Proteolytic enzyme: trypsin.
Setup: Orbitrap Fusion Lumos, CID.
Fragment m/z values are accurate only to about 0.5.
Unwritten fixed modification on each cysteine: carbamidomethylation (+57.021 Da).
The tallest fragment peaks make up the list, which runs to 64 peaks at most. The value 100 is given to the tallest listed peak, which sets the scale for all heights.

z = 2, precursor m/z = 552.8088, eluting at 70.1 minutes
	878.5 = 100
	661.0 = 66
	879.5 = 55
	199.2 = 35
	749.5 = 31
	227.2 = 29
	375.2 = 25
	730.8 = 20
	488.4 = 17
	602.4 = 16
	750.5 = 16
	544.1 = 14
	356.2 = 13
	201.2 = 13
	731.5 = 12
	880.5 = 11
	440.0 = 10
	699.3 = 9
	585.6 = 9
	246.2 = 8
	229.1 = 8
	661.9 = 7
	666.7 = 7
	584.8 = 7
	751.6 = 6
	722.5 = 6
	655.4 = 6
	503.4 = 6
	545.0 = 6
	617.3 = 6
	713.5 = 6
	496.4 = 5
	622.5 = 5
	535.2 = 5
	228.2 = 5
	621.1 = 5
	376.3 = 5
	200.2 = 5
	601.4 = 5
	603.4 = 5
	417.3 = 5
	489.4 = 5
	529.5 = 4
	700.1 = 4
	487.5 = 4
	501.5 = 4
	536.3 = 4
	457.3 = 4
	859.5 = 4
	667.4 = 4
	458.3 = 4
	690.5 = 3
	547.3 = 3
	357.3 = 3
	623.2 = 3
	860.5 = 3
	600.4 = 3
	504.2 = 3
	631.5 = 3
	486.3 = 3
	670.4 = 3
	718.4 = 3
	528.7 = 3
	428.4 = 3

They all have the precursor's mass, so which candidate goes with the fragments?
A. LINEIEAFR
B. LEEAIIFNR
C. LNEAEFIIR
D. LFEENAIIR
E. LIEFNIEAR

(E)
A count of matched b and y ions gives 4 for A, 2 for B, 4 for C, 1 for D and 14 for E.

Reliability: almost certain
Fragment matches:
199.2: a2
227.2: b2
246.2: y2
356.2: b3
375.2: y3
376.3: y3 M+1
440.0: y7^2
488.4: y4
489.4: y4 M+1
496.4: y8^2
503.4: b4
544.1: parent-H2O^2
600.4: b5-NH3
602.4: y5
603.4: y5 M+1
617.3: b5
713.5: b6-NH3
749.5: y6
750.5: y6 M+1
859.5: b7
878.5: y7
879.5: y7 M+1